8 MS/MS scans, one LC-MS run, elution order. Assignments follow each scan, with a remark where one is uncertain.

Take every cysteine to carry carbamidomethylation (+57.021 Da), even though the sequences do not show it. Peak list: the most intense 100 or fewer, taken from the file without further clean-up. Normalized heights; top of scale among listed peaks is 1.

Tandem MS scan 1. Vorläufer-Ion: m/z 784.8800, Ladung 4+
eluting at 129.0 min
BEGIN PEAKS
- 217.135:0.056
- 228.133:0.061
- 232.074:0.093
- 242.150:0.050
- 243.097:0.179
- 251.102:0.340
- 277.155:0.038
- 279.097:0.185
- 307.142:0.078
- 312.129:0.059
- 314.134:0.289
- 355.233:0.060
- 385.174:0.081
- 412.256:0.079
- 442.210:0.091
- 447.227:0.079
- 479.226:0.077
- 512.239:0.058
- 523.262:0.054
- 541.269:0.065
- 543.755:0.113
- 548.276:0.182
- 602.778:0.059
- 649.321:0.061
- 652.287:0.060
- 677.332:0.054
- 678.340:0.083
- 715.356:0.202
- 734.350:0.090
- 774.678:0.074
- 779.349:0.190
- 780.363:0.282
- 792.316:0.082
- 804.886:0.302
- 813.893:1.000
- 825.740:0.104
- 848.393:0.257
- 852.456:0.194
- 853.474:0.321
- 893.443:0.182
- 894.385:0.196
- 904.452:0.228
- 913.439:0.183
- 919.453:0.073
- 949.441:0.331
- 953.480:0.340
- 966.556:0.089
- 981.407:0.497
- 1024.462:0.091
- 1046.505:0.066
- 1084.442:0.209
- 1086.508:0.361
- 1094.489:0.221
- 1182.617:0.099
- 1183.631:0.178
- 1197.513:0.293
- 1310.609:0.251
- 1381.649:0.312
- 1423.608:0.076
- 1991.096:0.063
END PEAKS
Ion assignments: 447.227 -> y5; 548.276 -> y6; 734.350 -> y7; 848.393 -> y8; 949.441 -> y9; 1086.508 -> y10; 543.755 -> y10++; 813.893 -> y15++; 913.439 -> y17++; 678.340 -> y25++++; 279.097 -> b2; 792.316 -> b7; 1084.442 -> b9; 1197.513 -> b10; 1310.609 -> b11; 1381.649 -> b12; 677.332 -> y12-H2O++; 804.886 -> y15-H2O++; 904.452 -> y17-H2O++; 251.102 -> a2; 780.363 -> p-NH3++++
Putative peptide: DYFGAHTYELLAKPGTWVHTNWTGTGGR isolated at M+1
Estimated confidence: highly likely, 90%

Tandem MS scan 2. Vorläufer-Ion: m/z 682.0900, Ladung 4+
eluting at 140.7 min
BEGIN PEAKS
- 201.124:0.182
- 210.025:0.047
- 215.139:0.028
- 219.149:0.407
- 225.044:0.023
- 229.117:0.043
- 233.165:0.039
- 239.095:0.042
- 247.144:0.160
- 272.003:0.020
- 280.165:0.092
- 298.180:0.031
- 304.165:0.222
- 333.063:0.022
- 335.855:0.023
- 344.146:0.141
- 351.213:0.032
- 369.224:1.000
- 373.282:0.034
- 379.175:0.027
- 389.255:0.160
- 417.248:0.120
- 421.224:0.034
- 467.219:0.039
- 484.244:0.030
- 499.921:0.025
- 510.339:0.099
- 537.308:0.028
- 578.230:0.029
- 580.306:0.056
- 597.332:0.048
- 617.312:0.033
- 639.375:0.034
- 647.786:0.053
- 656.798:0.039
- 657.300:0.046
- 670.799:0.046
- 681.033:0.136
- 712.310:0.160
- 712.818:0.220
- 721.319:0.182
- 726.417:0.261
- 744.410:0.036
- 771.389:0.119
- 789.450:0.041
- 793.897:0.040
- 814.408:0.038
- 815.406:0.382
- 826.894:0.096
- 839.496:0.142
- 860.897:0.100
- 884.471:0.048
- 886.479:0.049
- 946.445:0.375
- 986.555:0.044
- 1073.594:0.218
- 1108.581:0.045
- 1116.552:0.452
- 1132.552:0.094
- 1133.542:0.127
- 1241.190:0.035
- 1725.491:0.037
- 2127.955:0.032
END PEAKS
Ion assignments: 373.282 -> y3; 510.339 -> y4; 639.375 -> y5; 726.417 -> y6; 839.496 -> y7; 986.555 -> y8; 1073.594 -> y9; 537.308 -> y9++; 670.799 -> b11++; 721.319 -> b12++; 712.310 -> b12-H2O++; 712.818 -> b12-NH3++; 860.897 -> b15-H2O++
Putative peptide: KWMPNADHSSWTPLSFISEHLLK isolated at M+1
Estimated confidence: highly likely, 85%
Close rivals: anything else (less likely, 15%)

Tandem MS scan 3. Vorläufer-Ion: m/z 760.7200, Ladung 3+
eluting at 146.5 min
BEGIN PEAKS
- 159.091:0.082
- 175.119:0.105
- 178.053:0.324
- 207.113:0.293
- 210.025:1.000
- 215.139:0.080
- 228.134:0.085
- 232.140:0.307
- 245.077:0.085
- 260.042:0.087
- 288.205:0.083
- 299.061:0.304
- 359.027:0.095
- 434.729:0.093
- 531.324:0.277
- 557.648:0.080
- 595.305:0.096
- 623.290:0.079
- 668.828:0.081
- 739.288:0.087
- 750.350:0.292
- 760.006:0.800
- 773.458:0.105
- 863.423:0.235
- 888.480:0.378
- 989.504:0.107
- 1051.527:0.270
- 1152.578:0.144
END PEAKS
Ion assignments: 175.119 -> y1; 232.140 -> y2; 531.324 -> y5; 773.458 -> y7; 888.480 -> y8; 1051.527 -> y9; 1152.578 -> y10
Putative peptide: VAQTDEAEIGLTYDELSVIGR isolated at M+1
Estimated confidence: highly likely, 90%

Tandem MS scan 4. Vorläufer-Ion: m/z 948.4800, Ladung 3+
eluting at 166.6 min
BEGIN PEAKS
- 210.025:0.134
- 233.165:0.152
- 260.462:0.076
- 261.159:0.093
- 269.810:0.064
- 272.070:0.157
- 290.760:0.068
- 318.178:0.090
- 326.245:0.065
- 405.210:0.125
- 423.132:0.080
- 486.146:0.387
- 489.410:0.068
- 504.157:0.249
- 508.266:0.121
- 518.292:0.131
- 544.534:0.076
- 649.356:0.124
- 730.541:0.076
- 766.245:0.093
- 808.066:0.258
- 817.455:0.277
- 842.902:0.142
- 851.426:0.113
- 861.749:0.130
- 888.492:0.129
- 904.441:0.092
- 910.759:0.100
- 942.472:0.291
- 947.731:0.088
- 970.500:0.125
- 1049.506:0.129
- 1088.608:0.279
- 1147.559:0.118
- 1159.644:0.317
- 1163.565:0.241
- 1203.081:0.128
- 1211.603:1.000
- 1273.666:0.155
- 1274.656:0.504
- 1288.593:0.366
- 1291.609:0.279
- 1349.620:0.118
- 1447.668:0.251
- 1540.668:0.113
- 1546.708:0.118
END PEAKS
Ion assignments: 318.178 -> y3; 405.210 -> y4; 518.292 -> y5; 817.455 -> y7; 888.492 -> y8; 1088.608 -> y10; 1159.644 -> y11; 261.159 -> b2; 904.441 -> b8; 1447.668 -> b13; 233.165 -> a2; 942.472 -> p-NH3+++
Putative peptide: IFDDDGKLLDAEDVHASLAWILSNGK isolated at M+1
Estimated confidence: highly likely, 90%

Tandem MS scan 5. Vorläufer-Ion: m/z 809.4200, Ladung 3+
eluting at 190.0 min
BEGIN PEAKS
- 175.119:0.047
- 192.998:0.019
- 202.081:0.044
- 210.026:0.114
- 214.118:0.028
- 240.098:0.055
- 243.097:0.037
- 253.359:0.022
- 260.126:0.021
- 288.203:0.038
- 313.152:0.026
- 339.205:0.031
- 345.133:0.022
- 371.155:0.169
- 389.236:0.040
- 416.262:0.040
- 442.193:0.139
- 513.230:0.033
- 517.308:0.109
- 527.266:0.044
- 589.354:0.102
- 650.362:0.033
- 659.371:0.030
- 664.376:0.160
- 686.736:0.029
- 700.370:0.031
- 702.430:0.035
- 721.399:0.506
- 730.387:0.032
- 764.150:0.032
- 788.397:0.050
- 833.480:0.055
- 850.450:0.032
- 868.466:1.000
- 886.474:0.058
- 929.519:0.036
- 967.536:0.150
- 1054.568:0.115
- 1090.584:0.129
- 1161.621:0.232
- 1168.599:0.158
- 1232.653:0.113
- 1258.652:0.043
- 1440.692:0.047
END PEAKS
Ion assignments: 175.119 -> y1; 288.203 -> y2; 416.262 -> y3; 517.308 -> y4; 664.376 -> y5; 721.399 -> y6; 868.466 -> y7; 967.536 -> y8; 1054.568 -> y9; 886.474 -> b9; 850.450 -> y7-H2O; 527.266 -> b6-H2O; 202.081 -> int(SN); 214.118 -> int(NV)
Putative peptide: MGSVGLLEVASNVNSVFGFTQIR isolated at M+1
Estimated confidence: about even, 50%
Close rivals: MGSVGLLEVASN[Deamidated]VNSVFGFTQIR (about even, 45%)
The 1 Da shift has two readings: isotope or deamidation.

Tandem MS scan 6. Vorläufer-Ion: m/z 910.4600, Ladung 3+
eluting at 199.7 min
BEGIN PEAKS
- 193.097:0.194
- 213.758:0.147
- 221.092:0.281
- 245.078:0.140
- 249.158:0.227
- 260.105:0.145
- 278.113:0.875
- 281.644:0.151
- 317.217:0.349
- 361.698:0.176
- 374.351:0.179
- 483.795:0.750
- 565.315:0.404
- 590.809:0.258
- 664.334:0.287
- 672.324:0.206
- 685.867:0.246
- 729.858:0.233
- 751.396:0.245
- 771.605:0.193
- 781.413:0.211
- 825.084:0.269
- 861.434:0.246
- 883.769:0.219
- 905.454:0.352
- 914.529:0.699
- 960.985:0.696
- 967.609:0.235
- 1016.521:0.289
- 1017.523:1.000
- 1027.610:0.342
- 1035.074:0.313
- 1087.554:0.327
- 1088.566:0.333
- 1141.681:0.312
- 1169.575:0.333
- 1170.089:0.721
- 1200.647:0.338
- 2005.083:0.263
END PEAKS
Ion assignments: 565.315 -> y5; 751.396 -> y6; 1016.521 -> y9; 1087.554 -> y10; 1200.647 -> y11; 685.867 -> y13++; 1169.575 -> y21++; 221.092 -> b2; 278.113 -> b3; 260.105 -> b3-H2O; 193.097 -> a2; 1017.523 -> y9 iso1; 1088.566 -> y10 iso1
Putative peptide: GYGLSSMIEIFCGILAGAHWGPHVR isolated at M+1
Estimated confidence: highly likely, 90%

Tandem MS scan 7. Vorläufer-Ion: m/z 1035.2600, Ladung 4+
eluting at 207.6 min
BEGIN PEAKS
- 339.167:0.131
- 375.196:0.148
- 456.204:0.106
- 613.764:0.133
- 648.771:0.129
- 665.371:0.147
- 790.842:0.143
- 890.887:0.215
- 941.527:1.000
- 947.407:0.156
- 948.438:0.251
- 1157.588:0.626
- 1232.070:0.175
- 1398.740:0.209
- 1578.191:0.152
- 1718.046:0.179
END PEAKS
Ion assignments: 375.196 -> y3; 941.527 -> y8; 1157.588 -> y10; 1398.740 -> y13; 947.407 -> b7
Putative peptide: HHPQNWM[Oxidation]MYALNGAEIIFNPSATVGALSEPLWGIEAR isolated at M+1
Estimated confidence: less likely, 20%
Close rivals: HHPQNWM[Oxidation]MYALN[Deamidated]GAEIIFNPSATVGALSEPLWGIEAR (less likely, 15%); HHPQNWMM[Oxidation]YALNGAEIIFNPSATVGALSEPLWGIEAR isolated at M+1 (less likely, 10%); anything else (about even, 55%)

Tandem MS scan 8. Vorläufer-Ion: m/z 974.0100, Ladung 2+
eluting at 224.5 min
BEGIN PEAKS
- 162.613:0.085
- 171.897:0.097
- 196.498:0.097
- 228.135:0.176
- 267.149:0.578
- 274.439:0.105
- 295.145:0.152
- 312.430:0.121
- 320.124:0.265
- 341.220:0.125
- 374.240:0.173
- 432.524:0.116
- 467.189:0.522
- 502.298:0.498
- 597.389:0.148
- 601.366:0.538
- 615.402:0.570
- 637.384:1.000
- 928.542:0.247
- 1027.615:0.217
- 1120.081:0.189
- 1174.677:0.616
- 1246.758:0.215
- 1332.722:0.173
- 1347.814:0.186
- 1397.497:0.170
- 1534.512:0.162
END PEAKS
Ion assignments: 374.240 -> y3; 502.298 -> y4; 601.366 -> y5; 928.542 -> y8; 1027.615 -> y9; 1174.677 -> y10; 295.145 -> b2; 467.189 -> b4; 267.149 -> a2; 228.135 -> int(VQ); 320.124 -> int(FGD)
Putative peptide: FFGDFSAFVDLVVQNIK isolated at M+1
Estimated confidence: almost certain, 99%

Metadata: The sample derives from Caenorhabditis elegans. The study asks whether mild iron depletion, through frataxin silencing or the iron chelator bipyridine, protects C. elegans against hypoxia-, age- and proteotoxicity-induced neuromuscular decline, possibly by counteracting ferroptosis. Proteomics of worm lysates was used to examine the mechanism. Recorded for this sample: material: whole worms; extract: tryptic digest of worm lysate. The proteins had been digested by trypsin. Acquisition was done on Q Exactive.